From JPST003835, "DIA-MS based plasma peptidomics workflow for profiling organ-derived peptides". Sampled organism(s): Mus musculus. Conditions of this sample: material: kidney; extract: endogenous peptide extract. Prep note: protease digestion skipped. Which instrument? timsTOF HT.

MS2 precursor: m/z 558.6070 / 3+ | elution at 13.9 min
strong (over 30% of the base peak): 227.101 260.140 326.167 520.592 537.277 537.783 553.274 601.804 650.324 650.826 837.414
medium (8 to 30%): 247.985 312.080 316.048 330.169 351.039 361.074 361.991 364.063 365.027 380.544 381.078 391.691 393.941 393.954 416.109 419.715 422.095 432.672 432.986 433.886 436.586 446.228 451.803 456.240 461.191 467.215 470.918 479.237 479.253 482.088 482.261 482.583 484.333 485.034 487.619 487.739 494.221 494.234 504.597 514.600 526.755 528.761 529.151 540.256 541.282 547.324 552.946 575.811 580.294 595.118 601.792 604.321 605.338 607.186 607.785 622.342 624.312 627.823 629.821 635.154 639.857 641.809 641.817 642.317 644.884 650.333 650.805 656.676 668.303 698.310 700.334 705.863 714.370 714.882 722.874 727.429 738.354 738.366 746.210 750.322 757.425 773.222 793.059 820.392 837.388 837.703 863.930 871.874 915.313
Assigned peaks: y(5) (624.312); y(6) +N (738.354); y(7) +V (837.414); y(8)^2 +H (487.739); y(9)^2 +V (537.277); y(10)^2 +E (601.804); y(11)^2 +P (650.324); y(11)^3 (433.886); y(12)^2 +K (714.370); b(6) (700.334); b(7) +H (837.388); y(7)-NH3 (820.392); y(8)-NH3^2 (479.237); y(9)-NH3^2 (528.761); y(11)-NH3^2 (641.809); y(12)-NH3^2 (705.863); y(9)^2+i (537.783)
Top candidate: DMKPEVHVNYRATN
Chance of being right: 99%
Modified residues: none
Elemental formula: C71H112N22O23S
Calculated mass: 1672.7991 Da
Mass error: +0.0 ppm
Intensity explained: 25%
Bond coverage: 8 of 13
From protein: V-type proton ATPase subunit G 3 (Atp6v1g3, Q8BMC1)
Taxon: Mus musculus
Order taken from the database: D1-M2, Y10-N14